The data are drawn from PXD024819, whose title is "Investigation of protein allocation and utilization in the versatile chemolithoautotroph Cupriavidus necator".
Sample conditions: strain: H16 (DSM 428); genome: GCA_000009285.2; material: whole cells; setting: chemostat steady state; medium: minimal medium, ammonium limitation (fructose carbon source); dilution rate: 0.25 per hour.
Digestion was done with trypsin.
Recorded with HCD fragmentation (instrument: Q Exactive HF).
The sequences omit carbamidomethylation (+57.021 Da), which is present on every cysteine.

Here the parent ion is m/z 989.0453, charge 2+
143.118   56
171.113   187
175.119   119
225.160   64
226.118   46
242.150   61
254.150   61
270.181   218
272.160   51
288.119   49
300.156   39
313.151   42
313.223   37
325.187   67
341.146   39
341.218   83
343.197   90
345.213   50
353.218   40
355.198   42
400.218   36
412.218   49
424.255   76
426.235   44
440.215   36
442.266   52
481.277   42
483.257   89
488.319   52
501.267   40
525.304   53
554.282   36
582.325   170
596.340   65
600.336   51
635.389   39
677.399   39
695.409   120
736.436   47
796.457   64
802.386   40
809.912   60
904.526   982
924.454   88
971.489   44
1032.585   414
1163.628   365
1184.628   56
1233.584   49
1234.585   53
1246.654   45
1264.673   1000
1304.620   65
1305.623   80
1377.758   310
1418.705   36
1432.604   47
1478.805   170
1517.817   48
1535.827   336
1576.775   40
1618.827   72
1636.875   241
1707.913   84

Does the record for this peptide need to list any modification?
No, none.

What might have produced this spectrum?
VAVATGTITMQPATFTLVR
Posterior probability: 0.99

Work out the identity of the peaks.
a2 at 143.118, b2 at 171.113, y1 at 175.119, internal QP at 226.118, internal AVA at 242.150, internal VAT-H2O at 254.150, b3 at 270.181, internal VAT at 272.160, a4 at 313.223, b4 at 341.218, internal AVAT at 343.197, b5-H2O at 424.255, b5 at 442.266, b6-H2O at 481.277, y4 at 488.319, b7 at 600.336, y5 at 635.389, b8-H2O at 695.409, y6 at 736.436, b9-H2O at 796.457, y8 at 904.526, y9 at 1032.585, y10 at 1163.628, y11-H2O at 1246.654, y11 at 1264.673, y12 at 1377.758, y13 at 1478.805, y14-H2O at 1517.817, y14 at 1535.827, y15 at 1636.875, y16 at 1707.913